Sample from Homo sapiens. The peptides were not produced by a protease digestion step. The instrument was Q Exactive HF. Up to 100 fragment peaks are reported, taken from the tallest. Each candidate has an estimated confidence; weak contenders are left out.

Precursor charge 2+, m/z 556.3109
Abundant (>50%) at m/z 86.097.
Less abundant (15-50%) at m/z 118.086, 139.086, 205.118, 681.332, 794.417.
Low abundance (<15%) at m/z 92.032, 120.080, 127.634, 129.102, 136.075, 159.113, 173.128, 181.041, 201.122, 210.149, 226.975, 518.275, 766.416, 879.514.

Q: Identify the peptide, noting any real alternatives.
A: FRVDYILSV (prob. 99%)

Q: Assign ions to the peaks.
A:
118.086 y1
205.118 y2
518.275 b4
681.332 b5
794.417 b6
173.128 int LS-CO
201.122 int LS
86.097 imm(L/I)
120.080 imm(F)
136.075 imm(Y)

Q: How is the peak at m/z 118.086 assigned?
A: m/z 118.086 = y1; the last residue (V), charge 1+.